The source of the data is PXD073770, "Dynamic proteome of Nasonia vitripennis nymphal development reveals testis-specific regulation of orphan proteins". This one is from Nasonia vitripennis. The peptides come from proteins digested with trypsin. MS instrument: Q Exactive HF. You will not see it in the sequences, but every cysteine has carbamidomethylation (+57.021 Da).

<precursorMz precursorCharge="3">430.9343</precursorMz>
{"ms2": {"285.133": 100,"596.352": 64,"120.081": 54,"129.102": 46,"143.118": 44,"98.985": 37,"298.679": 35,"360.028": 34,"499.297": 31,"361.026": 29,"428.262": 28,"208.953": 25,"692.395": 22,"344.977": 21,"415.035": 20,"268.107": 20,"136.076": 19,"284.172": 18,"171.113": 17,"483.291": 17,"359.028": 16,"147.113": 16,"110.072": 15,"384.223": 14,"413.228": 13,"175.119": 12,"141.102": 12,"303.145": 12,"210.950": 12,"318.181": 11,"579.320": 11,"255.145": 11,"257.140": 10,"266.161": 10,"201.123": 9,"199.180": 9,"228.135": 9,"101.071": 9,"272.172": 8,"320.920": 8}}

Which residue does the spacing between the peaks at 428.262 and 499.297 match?
The distance between the peaks is 71.035, which fits the residue mass of alanine (A), 71.037.

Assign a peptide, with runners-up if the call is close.
GVQVVVIPAGVPR (confidence 99%)

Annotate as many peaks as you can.
596.352 y(6)+, 129.102 a(2)+, 298.679 y(6)++, 499.297 y(5)+, 428.262 y(4)+, 483.291 b(5)+, 384.223 b(4)+, 175.119 y(1)+, 579.320 y(6)-NH3+, 255.145 y(2)-NH3+, 228.135 AGV internal, 101.071 imm(Q), 272.172 y(2)+